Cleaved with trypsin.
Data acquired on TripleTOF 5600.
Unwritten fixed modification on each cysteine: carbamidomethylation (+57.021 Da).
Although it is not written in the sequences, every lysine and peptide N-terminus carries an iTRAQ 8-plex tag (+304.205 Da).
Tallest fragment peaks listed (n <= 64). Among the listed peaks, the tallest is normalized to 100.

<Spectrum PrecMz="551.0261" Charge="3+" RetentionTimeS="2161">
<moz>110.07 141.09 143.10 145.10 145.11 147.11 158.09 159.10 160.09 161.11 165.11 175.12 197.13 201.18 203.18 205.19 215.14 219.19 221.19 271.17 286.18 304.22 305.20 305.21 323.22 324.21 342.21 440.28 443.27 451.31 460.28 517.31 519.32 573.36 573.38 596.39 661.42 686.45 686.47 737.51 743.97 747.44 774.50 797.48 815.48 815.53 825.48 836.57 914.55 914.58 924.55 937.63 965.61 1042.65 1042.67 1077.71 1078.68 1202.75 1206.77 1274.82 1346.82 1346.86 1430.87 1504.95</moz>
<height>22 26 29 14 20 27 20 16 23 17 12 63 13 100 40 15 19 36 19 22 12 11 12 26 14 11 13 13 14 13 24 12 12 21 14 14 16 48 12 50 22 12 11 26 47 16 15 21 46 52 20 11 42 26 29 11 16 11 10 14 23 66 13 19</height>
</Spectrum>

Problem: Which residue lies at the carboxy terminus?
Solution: Arginine, written R.

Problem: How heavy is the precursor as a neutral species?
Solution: 1650.056 Da = 3 × (m/z − 1.00728).

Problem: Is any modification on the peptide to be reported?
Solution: No, there is none to report.

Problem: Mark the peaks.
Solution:
175.12 → y1
737.51 → b1
686.45 → y6
815.48 → y7
914.55 → y8
965.61 → b3
305.21 → intact tag
797.48 → y7-H2O
460.28 → y4
1346.82 → b7-NH3
271.17 → y2-NH3
836.57 → b2
573.36 → y5
158.09 → y1-NH3
596.39 → b5^2+
1274.82 → b6-H2O
342.21 → y3-NH3

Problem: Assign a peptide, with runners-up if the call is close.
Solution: KVEILTALR
Certainty: 99%